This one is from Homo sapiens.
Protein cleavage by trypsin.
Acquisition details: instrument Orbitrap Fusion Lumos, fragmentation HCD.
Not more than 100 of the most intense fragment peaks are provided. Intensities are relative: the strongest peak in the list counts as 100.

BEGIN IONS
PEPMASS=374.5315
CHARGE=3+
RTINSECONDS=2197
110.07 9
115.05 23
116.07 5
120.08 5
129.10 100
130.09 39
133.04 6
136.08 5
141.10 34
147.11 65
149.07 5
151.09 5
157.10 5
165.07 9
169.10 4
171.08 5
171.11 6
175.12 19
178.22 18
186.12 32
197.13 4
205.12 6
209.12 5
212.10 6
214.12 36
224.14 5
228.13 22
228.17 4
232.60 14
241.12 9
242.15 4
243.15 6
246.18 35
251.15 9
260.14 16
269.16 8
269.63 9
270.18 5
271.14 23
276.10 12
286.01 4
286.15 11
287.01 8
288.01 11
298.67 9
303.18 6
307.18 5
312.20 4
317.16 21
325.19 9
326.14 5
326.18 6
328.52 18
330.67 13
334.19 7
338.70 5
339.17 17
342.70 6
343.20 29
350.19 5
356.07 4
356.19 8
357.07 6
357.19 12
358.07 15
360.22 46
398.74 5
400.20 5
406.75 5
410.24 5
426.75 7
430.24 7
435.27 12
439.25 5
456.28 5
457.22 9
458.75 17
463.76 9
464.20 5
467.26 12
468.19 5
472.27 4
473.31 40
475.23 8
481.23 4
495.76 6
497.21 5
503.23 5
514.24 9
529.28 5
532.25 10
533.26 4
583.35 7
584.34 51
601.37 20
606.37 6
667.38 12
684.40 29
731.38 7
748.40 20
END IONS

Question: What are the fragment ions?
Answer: 147.11 [y1], 246.18 [y2], 360.22 [y3], 473.31 [y4], 601.37 [y5], 748.40 [y6], 495.76 [y7(2+)], 129.10 [y1-H2O], 130.09 [y1-NH3], 228.17 [y2-H2O], 343.20 [y3-NH3], 456.28 [y4-NH3], 584.34 [y5-NH3], 684.40 [y6-CH4SO], 731.38 [y6-NH3], 457.22 [b3-CH4SO], 356.19 [int(QLN)], 503.23 [int(M(+15.99)QLN)]

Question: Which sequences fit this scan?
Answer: MK(+114.04)M(+15.99)QLNVK
Est. probability: 95%

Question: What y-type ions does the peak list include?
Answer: y1, y2, y3, y4, y5, y6 and y7.

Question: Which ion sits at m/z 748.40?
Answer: m/z 748.40 is due to y6, that is, the last 6 residues (MQLNVK), charge 1+.